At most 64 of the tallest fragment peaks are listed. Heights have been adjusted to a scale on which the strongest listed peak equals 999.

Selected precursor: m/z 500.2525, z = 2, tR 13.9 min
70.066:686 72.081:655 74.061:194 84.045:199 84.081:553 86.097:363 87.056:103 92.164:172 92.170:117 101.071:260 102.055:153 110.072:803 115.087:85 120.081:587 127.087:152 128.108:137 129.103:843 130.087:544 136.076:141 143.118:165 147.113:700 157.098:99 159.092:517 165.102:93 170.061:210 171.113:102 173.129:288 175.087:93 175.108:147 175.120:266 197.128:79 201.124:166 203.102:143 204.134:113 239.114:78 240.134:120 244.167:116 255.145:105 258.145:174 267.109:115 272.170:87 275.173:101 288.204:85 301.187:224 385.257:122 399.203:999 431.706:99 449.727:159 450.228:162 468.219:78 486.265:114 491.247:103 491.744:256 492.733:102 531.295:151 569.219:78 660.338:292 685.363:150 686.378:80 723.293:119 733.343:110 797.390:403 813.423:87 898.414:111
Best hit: TTHEVMGPK (confidence 0.99)
Elemental formula: C42H70N12O14S
Error: +4.9 ppm
Backbone bonds with an ion: 7 of 8
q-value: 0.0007
Protein's organism: Mus musculus
Cleavage: one end was not made by the enzyme
Fragment annotation: {"70.07": "immonium P", "72.08": "immonium V", "74.06": "a1", "84.05": "immonium E-H2O", "84.08": "immonium K-NH3", "102.06": "immonium E", "110.07": "immonium H", "129.10": "y1-H2O", "130.09": "y1-NH3", "147.11": "y1", "175.11": "a2", "203.10": "b2", "239.11": "internal-TH", "244.17": "y2", "267.11": "internal-HE", "301.19": "y3", "399.20": "y7²⁺", "449.73": "y8²⁺", "450.23": "y8²⁺ 13C", "491.25": "precursor-H2O²⁺", "531.30": "y5", "660.34": "y6", "797.39": "y7"}

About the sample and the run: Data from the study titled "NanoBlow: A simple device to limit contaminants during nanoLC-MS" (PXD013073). Material from Mus musculus was analysed. The sample: material: brain tryptic digest; dose: 100 ng peptide injected. Digested with trypsin. Measured on Q Exactive (HCD).